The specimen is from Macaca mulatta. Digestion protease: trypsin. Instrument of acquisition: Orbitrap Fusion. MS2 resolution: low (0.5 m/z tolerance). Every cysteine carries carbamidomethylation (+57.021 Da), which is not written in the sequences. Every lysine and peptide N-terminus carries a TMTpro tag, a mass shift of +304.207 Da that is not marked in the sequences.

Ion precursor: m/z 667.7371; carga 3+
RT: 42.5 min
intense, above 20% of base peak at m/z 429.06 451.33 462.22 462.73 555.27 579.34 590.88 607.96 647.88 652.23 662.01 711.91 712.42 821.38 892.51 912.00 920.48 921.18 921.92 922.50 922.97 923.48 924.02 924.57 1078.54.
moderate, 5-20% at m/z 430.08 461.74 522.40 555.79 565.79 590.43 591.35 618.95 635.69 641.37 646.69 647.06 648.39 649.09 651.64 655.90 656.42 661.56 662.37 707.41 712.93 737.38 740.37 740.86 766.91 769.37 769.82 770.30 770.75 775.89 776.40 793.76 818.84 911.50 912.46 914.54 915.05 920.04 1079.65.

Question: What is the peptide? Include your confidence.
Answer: KADSVANQGAK (confidence 99%)

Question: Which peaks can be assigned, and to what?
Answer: 451.33 = y1, 522.40 = y2, 579.34 = y3, 707.41 = y4, 821.38 = y5, 892.51 = y6, 1078.54 = y8, 923.48 = b3, 462.22 = b3^2, 555.27 = b5^2, 590.88 = b6^2, 647.88 = b7^2, 711.91 = b8^2, 740.37 = b9^2, 775.89 = b10^2, 662.01 = precursor-H2O^3, 1079.65 = y8 isotope

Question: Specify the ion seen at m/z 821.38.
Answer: It is y5 at m/z 821.38: the last 5 residues (NQGAK), charge 1+.

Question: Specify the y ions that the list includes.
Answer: y1, y2, y3, y4, y5, y6 and y8.

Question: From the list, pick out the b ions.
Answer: b3, b5, b6, b7, b8, b9 and b10.